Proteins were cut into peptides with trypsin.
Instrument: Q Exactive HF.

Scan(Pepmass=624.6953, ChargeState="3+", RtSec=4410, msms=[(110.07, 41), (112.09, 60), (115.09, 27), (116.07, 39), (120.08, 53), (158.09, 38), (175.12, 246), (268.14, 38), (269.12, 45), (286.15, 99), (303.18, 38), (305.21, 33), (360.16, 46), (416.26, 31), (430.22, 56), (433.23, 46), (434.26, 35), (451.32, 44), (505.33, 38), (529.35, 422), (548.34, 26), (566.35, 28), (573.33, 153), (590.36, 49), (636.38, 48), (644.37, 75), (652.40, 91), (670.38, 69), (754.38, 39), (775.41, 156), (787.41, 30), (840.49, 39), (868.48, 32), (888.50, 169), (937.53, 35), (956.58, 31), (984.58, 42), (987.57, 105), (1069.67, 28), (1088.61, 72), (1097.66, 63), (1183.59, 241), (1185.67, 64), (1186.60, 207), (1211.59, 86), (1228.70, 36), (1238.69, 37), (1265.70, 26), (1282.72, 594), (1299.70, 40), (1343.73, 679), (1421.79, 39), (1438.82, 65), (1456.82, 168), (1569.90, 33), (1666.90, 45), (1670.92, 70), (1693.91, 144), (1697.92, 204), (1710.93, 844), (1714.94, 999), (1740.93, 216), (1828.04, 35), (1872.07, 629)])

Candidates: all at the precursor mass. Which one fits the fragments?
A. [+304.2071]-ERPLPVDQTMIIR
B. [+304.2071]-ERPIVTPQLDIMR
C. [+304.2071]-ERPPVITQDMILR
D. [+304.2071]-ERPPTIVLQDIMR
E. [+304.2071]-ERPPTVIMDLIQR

Result: E, [+304.2071]-ERPPTVIMDLIQR. Totals of matched b and y ions: 6 for A, 8 for B, 9 for C, 10 for D and 20 for E.

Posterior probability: 99%
Identified fragments: 1343.73 -> b9 | 1872.07 -> precursor | 1282.72 -> y11 | 529.35 -> y4 | 175.12 -> y1 | 888.50 -> y7 | 1456.82 -> b10 | 775.41 -> y6 | 573.33 -> b2-NH3 | 987.57 -> y8 | 286.15 -> y2-NH3 | 644.37 -> y5 | 1088.61 -> y9 | 670.38 -> b3-NH3 | 1438.82 -> y12 | 1185.67 -> y10 | 1097.66 -> b7 | 112.09 -> R-NH3 immonium | 590.36 -> b2 | 360.16 -> internal IMD | 984.58 -> b6 | 1421.79 -> y12-NH3 | 303.18 -> y2 | 158.09 -> y1-NH3 | 1228.70 -> b8 | 434.26 -> b1 | 1569.90 -> b11 | 305.21 -> cleaved tag | 868.48 -> b5-NH3 | 956.58 -> a6 | 416.26 -> y3 | 1069.67 -> a7 | 1265.70 -> y11-NH3